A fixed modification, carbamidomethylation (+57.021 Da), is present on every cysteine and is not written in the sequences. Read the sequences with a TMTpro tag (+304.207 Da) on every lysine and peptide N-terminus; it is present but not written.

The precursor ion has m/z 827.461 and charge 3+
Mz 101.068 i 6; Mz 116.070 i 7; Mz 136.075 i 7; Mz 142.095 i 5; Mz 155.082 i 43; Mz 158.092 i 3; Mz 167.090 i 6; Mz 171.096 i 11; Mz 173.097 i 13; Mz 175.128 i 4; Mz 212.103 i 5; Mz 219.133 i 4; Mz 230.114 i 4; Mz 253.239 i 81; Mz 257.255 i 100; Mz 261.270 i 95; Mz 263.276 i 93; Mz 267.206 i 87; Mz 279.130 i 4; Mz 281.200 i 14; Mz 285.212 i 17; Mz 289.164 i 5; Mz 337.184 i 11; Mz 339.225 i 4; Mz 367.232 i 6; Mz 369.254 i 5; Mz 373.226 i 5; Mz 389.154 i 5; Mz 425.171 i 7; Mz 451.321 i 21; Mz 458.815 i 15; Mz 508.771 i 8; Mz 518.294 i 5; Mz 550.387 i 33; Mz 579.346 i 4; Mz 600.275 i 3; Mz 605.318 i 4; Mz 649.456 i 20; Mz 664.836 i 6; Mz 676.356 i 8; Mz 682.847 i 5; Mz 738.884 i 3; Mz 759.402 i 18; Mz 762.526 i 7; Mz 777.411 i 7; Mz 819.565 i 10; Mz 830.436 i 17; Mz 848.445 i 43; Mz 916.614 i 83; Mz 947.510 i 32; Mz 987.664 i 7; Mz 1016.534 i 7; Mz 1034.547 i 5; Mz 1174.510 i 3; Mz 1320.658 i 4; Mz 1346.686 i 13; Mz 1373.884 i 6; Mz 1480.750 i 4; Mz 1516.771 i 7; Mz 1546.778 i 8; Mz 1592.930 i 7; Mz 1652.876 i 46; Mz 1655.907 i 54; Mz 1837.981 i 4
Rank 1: GDQATAVSTQTEAPGLVVK (99%)
Elemental formula: C95[13C]14H184N24[15N]4O36
Theoretical neutral mass: 2479.3779 Da
Bond coverage: 12 of 18
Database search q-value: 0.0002
Marked peaks: internal PGLV 367.232, y1 451.321, y6^2 458.815, y2 550.387, b3 605.318, y3 649.456, b4 676.356, b5-H2O 759.402, b5 777.411, y5 819.565, b6-H2O 830.436, b6 848.445, y6 916.614, b7 947.510, y7 987.664, b8-H2O 1016.534, b8 1034.547, b11-H2O 1346.686, b13-H2O 1546.778

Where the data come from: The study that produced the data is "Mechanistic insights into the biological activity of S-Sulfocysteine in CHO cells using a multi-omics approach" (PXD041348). Organism: Cricetulus griseus. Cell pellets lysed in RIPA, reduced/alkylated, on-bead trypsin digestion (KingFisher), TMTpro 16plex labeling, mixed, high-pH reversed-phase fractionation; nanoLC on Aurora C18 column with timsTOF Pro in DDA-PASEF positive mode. Experimental condition: run type: fraction series; strain: CHO-K1 GS; material: cells; extract: tryptic peptides, high pH reversed-phase fraction; fraction: fraction 2. Cleavage enzyme: trypsin. The instrument used was timsTOF Pro.